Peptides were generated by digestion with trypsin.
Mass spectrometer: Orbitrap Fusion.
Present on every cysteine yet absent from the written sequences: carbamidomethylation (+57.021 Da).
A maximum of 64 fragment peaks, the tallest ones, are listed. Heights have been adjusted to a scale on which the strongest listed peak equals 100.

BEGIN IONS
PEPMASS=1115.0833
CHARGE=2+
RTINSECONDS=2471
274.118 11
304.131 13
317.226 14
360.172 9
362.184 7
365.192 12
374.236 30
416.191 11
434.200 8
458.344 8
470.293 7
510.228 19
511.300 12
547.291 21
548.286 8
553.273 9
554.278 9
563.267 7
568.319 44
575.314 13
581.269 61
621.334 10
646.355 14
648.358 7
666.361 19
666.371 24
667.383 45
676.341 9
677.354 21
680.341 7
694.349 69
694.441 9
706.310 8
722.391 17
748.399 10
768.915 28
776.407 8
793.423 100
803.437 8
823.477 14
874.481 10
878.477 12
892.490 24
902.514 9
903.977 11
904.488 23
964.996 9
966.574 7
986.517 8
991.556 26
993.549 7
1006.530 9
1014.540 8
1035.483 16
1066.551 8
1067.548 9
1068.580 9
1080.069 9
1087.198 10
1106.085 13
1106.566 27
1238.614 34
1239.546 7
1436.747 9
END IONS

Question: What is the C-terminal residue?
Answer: The residue is lysine (K).

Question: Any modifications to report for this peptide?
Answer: Modifications to report: none.

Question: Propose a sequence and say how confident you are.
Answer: AFGFSAIVVVGDENGVVGHGLGK
P(correct): 99%

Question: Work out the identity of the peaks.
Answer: y4+ = 374.24; y5+ = 511.30; y6+ = 568.32; y7+ = 667.38; y9+ = 823.48; y11+ = 1066.55; y13+ = 1238.61; y15+ = 1436.75; y19++ = 903.98; b5+ = 510.23; b6+ = 581.27; b7+ = 694.35; b8+ = 793.42; b9+ = 892.49; b10+ = 991.56; b6-H2O+ = 563.27; b7-H2O+ = 676.34; b9-H2O+ = 874.48; a6+ = 553.27; a7+ = 666.36; p-H2O++ = 1106.09; p-NH3++ = 1106.57; internal GHGL = 365.19; y11+ iso1 = 1067.55

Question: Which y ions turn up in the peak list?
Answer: y4, y5, y6, y7, y9, y11, y13, y15 and y19.

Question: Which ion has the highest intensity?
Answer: The peak at m/z 793.423 is the ion b8+, which here means the first 8 residues (AFGFSAIV), charge 1+.

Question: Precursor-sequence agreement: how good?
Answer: The calculated value is m/z 1115.0868, and the resulting error is -3.1 ppm.

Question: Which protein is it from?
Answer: Small ribosomal subunit protein uS5 (rpsE, A0A246GDW3, Flavobacterium columnare), residues 37 to 59 (shared; other genes: 1).